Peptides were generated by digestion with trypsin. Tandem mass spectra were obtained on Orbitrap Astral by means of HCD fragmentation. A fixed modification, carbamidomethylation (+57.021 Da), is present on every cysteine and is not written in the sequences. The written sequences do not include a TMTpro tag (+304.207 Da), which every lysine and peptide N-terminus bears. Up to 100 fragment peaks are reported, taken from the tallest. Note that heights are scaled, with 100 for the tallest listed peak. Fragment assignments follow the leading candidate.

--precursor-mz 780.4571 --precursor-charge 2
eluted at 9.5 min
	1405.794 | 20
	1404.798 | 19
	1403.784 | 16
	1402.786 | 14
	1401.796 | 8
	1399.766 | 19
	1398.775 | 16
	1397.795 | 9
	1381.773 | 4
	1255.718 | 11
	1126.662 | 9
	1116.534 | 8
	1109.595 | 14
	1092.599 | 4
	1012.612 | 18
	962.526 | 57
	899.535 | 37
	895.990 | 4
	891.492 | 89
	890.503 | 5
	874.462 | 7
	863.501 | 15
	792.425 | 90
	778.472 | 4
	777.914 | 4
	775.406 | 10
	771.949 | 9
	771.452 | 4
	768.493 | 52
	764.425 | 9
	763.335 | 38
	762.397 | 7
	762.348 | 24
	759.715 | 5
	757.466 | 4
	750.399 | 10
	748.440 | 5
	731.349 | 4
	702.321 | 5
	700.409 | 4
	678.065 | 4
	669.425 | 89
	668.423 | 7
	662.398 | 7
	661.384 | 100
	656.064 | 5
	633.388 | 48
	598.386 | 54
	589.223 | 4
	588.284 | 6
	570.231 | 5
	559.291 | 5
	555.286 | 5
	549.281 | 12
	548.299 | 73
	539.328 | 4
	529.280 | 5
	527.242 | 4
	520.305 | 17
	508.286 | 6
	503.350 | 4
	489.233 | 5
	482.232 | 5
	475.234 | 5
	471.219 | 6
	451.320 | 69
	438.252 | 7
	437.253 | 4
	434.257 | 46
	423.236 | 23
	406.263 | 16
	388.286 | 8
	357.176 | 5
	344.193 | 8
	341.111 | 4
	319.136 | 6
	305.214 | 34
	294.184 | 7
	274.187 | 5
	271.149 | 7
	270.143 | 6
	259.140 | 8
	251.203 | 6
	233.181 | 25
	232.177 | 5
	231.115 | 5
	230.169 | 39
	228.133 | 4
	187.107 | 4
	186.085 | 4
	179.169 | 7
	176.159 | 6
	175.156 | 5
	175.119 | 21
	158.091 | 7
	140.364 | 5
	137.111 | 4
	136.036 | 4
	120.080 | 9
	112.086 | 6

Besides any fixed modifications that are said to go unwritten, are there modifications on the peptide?
None.

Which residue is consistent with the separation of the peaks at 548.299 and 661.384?
Spacing 113.085 -> leucine or isoleucine (L/I), residue mass 113.084.

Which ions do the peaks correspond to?
451.32 [y1 +K] | 598.39 [y2 +F] | 669.43 [y3 +A] | 768.49 [y4 +V] | 899.54 [y5 +M] | 1012.61 [y6 +I] | 1126.66 [y7 +N] | 434.26 [b1 +E] | 548.30 [b2 +N] | 661.38 [b3 +I] | 792.43 [b4 +M] | 891.49 [b5 +V] | 962.53 [b6 +A] | 1109.60 [b7 +F] | 874.46 [b5-NH3] | 406.26 [a1] | 520.31 [a2] | 633.39 [a3] | 764.43 [a4] | 863.50 [a5] | 771.45 [precursor-H2O++] | 771.95 [precursor-NH3++] | 228.13 [internal NI] | 231.12 [internal MV] | 120.08 [imm. F] | 305.21 [cleaved tag]

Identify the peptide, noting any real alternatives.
{"ENIMVAFK": "almost certain"}